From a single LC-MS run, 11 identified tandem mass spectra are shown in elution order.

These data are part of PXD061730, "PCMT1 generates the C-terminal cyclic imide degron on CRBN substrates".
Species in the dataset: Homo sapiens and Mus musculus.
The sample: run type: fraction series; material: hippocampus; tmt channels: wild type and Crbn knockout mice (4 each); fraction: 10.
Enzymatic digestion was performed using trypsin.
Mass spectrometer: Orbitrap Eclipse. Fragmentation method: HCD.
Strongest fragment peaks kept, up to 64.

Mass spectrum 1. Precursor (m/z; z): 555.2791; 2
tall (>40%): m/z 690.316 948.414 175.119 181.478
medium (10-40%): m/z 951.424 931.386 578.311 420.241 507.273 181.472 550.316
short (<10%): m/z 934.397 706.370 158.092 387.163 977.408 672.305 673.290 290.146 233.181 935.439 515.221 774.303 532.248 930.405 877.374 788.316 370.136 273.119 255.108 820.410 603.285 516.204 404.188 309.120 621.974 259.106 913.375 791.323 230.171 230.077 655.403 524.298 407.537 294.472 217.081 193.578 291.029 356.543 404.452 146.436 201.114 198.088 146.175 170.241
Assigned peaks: y1-17 (158.092) | y1 (175.119) | internal ND (230.077) | y2-17 (273.119) | y2 (290.146) | y3-17 (387.163) | y3 (404.188) | b1 (420.241) | b2 (507.273) | y4-17 (515.221) | y4 (532.248) | a3 (550.316) | b3 (578.311) | y5 (603.285) | y6-18 (672.305) | y6-17 (673.290) | y6 (690.316) | b4 (706.370) | b5 (820.410) | b6 (935.439)
Peptide: (+304.21)-DSAQNDR [0.99]

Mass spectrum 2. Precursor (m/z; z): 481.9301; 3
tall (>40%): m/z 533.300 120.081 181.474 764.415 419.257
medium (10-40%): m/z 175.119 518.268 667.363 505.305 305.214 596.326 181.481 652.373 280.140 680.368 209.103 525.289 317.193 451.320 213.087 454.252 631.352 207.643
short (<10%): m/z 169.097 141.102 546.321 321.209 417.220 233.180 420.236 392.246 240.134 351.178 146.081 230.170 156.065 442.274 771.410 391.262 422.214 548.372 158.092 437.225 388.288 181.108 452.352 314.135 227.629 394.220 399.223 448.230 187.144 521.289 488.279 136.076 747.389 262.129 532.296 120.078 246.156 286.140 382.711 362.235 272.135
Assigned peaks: imm(F) (120.081) | internal PA-28 (141.102) | y1-17 (158.092) | internal PA (169.097) | y1 (175.119) | internal AH-28 (181.108) | internal AH (209.103) | y4^2 (227.629) | internal PAA (240.134) | y2 (246.156) | internal AAH (280.140) | tag ion (305.214) | y3 (317.193) | internal AAAH (351.178) | y8^2 (382.711) | a1 (391.262) | b1 (419.257) | y4-17 (437.225) | internal PAAAH (448.230) | y4 (454.252) | a2 (505.305) | y5 (525.289) | b2 (533.300) | y6 (596.326) | a3 (652.373) | y7 (667.363) | b3 (680.368) | y8-17 (747.389) | y8 (764.415)
Peptide: (+304.21)-NNFPAAAHAAR [0.99]

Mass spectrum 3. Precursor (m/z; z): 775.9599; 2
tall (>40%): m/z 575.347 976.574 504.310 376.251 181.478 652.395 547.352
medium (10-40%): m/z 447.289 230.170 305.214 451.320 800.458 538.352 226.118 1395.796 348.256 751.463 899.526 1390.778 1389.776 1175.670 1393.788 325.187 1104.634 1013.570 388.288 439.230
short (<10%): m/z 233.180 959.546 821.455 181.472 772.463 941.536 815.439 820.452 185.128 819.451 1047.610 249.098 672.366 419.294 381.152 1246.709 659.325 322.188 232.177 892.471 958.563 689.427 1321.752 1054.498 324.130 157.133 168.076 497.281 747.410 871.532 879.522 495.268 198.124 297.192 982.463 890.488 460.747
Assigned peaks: internal PQ-28 (198.124) | internal PQ (226.118) | tag ion (305.214) | internal PQV (325.187) | a1 (348.256) | b1 (376.251) | a2 (419.294) | internal PQVN (439.230) | b2 (447.289) | y1 (451.320) | b3 (504.310) | y2 (538.352) | a4 (547.352) | b4 (575.347) | y3 (652.395) | y4 (751.463) | a6 (772.463) | b6 (800.458) | a7 (871.532) | y5 (879.522) | b7 (899.526) | y6-18 (958.563) | y6-17 (959.546) | y6 (976.574) | b8 (1013.570) | y7 (1047.610) | y8 (1104.634) | y9 (1175.670)
Peptide: (+304.21)-AAGAPQVNSK(+304.21) [0.99]

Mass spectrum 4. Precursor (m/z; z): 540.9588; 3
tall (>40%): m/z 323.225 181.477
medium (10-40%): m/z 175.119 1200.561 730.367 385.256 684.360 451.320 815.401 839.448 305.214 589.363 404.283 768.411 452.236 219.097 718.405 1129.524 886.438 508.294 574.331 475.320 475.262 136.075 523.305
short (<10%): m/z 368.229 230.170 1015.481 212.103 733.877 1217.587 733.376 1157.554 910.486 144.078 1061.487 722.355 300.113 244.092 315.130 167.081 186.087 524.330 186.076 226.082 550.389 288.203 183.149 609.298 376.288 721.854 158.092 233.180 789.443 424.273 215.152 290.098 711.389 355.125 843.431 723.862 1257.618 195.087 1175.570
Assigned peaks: y1-17 (158.092) | y1 (175.119) | y2 (288.203) | tag ion (305.214) | internal ANE (315.130) | y3-17 (368.229) | a1 (376.288) | y3 (385.256) | b1 (404.283) | y7^2 (452.236) | b2 (475.320) | y4-17 (524.330) | b3 (589.363) | y10^2 (609.298) | y5-17 (684.360) | b4 (718.405) | b5 (789.443) | y6-17 (815.401) | y7-17 (886.438) | y8-17 (1015.481) | y9-17 (1129.524) | y10-17 (1200.561) | y10 (1217.587)
Peptide: (+304.21)-VANEAMC(+57.02)RPIR [0.99]

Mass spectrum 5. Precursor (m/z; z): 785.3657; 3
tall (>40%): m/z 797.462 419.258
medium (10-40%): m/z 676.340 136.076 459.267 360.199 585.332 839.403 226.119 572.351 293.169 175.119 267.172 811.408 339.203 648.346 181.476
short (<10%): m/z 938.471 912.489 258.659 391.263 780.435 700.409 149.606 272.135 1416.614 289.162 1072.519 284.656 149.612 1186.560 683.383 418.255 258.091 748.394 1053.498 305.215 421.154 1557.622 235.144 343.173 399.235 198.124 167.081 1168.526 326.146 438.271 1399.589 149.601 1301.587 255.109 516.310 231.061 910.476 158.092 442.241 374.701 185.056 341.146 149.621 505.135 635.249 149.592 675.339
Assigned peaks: imm(Y) (136.076) | y1-17 (158.092) | y1 (175.119) | internal PQ-28 (198.124) | internal PQ (226.119) | internal DD (231.061) | internal PC(+57.02) (258.091) | y2-17 (272.135) | y2 (289.162) | tag ion (305.215) | internal PQI (339.203) | internal DPQ (341.146) | y3-17 (343.173) | y3 (360.199) | a1 (391.263) | y7^2 (399.235) | b1 (419.258) | internal PC(+57.02)Y (421.154) | internal PQIV (438.271) | y4-17 (442.241) | y4 (459.267) | internal DDNC(+57.02) (505.135) | b2 (516.310) | y5 (572.351) | internal PC(+57.02)YVD (635.249) | a3 (648.346) | b3 (676.340) | y6-17 (683.383) | y6 (700.409) | y7-17 (780.435) | y7 (797.462) | a4 (811.408) | b4 (839.403) | a5 (910.476) | y8 (912.489) | b5 (938.471) | b6 (1053.498) | y9 (1072.519) | b7 (1168.526) | y10 (1186.560) | y11 (1301.587) | y12-17 (1399.589) | y12 (1416.614) | b10 (1557.622)
Peptide: (+304.21)-NPC(+57.02)YVDDNC(+57.02)DPQIVANR [0.99]

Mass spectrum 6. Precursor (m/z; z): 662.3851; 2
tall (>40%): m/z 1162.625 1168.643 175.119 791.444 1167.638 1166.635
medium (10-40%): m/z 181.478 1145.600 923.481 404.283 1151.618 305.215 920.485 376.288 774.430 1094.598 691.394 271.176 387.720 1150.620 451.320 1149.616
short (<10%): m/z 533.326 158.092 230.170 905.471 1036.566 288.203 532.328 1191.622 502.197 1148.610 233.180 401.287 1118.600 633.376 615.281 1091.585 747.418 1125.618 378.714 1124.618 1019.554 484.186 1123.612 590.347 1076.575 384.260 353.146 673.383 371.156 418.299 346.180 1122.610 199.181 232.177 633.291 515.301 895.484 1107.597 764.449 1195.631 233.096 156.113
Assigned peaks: y1-17 (158.092) | y1 (175.119) | y2-17 (271.176) | y2 (288.203) | tag ion (305.215) | internal TML (346.180) | a1 (376.288) | y3-17 (384.260) | y3 (401.287) | b1 (404.283) | y4-17 (515.301) | y4 (532.328) | b2 (533.326) | b3 (590.347) | y5 (633.376) | b4-18 (673.383) | b4 (691.394) | b5-18 (774.430) | y7 (791.444) | a6 (895.484) | b6-18 (905.471) | y8 (920.485) | b6 (923.481) | b7 (1036.566)
Peptide: (+304.21)-VEGTTMLIR [0.99]

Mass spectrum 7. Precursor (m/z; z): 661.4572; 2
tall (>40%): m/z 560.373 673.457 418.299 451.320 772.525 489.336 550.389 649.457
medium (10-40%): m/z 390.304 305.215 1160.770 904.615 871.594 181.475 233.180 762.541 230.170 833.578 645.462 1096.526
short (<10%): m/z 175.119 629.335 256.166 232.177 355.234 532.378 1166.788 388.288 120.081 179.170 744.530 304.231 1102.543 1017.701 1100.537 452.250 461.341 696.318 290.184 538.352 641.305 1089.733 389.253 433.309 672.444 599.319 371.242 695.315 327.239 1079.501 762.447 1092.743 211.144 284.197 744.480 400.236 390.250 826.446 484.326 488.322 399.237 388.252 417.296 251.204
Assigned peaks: internal AAI (256.166) | internal AIV (284.197) | tag ion (305.215) | internal AAIV (355.234) | a1 (390.304) | y5^2 (417.296) | b1 (418.299) | y1-18 (433.309) | y1 (451.320) | a2 (461.341) | b2 (489.336) | a3 (532.378) | y2 (550.389) | b3 (560.373) | a4 (645.462) | y3 (649.457) | b4 (673.457) | y4-18 (744.530) | y4 (762.541) | b5 (772.525) | y5 (833.578) | b6 (871.594) | y6 (904.615)
Peptide: (+304.21)-IAAIVVK(+304.21) [0.99]

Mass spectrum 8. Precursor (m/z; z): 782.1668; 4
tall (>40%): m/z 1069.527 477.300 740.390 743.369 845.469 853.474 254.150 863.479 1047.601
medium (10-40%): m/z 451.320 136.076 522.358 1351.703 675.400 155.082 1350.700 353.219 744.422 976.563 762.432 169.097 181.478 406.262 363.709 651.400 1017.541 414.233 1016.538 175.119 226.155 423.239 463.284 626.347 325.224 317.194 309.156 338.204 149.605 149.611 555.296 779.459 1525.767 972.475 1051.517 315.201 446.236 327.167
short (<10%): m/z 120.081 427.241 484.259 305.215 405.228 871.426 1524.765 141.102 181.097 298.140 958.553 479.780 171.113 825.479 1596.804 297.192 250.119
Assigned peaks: internal AP-28 (141.102) | internal PG (155.082) | internal AP (169.097) | y1 (175.119) | internal PGV (254.150) | internal PAE (298.140) | tag ion (305.215) | internal PTQ-18 (309.156) | y3 (317.194) | internal PTQ (327.167) | internal PGVV (353.219) | b1 (406.262) | y4 (446.236) | b2 (477.300) | internal PGVVM (484.259) | internal PGVVMA (555.296) | b4 (675.400) | y7 (743.369) | b5-18 (744.422) | b5 (762.432) | b6-18 (845.469) | b6 (863.479) | y8 (871.426) | b7-18 (958.553) | y9 (972.475) | b7 (976.563) | b8 (1047.601) | y10-18 (1051.517) | y10 (1069.527) | y13 (1350.700) | y28-18^2 (1351.703) | y15 (1524.765) | y15 13C (1525.767)
Peptide: (+304.21)-TAPTSTIAPGVVMASSPALPTQPAEEAAR [0.99]
Likely co-fragmented peptide: (+304.21)-SAYNIYVSESFQEAK(+304.21)/3 at m/z 782.08, with y1 (451.320) | b2 (463.284) | y2 (522.358) | b3 (626.347) | y3 (651.400) | b4 (740.390) | y4 (779.459) | b5 (853.474) | b6 (1016.538)

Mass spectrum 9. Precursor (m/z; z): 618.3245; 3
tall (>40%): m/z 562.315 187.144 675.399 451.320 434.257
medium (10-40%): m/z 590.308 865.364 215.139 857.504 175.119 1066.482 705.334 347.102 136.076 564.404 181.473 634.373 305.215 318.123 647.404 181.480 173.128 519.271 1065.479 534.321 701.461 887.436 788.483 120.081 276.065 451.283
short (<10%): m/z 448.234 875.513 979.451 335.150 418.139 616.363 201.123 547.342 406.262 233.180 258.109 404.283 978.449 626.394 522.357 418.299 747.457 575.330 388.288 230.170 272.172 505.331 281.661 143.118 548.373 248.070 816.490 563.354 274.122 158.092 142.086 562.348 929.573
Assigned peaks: y1-17 (158.092) | internal LS-28 (173.128) | y1 (175.119) | internal LS (201.123) | internal C(+57.02)D-28 (248.070) | internal DAA (258.109) | internal IC(+57.02) (274.122) | internal C(+57.02)D (276.065) | tag ion (305.215) | y2-17 (318.123) | y2 (335.150) | internal C(+57.02)DA (347.102) | a1 (406.262) | internal C(+57.02)DAA (418.139) | b1 (434.257) | y3 (448.234) | y4 (519.271) | a2 (534.321) | b2 (562.315) | y5 (590.308) | a3 (647.404) | b3 (675.399) | y6 (705.334) | b4 (788.483) | b5-18 (857.504) | y7 (865.364) | b5 (875.513) | y8 (978.449) | y9 (1065.479)
Peptide: (+304.21)-EQLLSIC(+57.02)DAALC(+57.02)R [0.99]

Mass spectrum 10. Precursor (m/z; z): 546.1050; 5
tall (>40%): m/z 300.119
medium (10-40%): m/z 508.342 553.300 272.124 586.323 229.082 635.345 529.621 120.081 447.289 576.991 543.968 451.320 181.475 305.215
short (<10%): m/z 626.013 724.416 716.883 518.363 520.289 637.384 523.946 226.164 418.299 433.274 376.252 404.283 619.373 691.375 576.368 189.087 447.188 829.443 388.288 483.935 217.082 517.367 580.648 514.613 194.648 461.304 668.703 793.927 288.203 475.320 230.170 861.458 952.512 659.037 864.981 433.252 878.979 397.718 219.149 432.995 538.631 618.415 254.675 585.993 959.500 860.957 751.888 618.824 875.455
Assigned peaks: imm(F) (120.081) | y1^2 (226.164) | y2^2 (254.675) | tag ion (305.215) | y1 (451.320) | b10^3 (483.935) | y2 (508.342) | b11^3 (529.621) | b12^3 (553.300) | b13^3 (586.323) | b8-17^2 (618.824) | y3-18 (619.373) | b14^3 (635.345) | y3 (637.384) | b10-17^2 (716.883) | y4 (724.416) | b11^2 (793.927) | b12^2 (829.443) | b13^2 (878.979) | b14^2 (952.512)
Peptide: (+304.21)-DRPHEGTRPVHAVFVSEGK(+304.21) [0.99]

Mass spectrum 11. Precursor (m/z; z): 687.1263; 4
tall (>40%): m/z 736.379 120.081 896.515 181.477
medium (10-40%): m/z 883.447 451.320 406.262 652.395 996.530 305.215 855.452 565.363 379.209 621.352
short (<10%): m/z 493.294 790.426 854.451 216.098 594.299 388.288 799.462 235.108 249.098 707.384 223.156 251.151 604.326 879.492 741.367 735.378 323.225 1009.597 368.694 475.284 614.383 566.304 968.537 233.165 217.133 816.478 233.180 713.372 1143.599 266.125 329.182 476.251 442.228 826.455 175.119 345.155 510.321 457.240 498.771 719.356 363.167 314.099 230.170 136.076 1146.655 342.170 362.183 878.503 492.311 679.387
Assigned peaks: imm(F) (120.081) | internal SQ (216.098) | internal HL-28 (223.156) | internal FS (235.108) | internal HL (251.151) | internal QH (266.125) | tag ion (305.215) | internal SQL (329.182) | internal FSQ-18 (345.155) | internal FSQ (363.167) | internal LQH (379.209) | b1 (406.262) | y1 (451.320) | internal SQLQ (457.240) | b2-18 (475.284) | internal LFSQ (476.251) | b2 (493.294) | y2 (565.363) | b3-17 (604.326) | b3 (621.352) | y3 (652.395) | b4-17 (719.356) | b4 (736.379) | y4 (799.462) | a5 (855.452) | y5-18 (878.503) | y5-17 (879.492) | b5 (883.447) | y5 (896.515) | a6 (968.537) | b6 (996.530) | y6 (1009.597) | b7 (1143.599) | y7 (1146.655)
Peptide: (+304.21)-TSQDFLFSQLQHLPFSNK(+304.21) [0.99]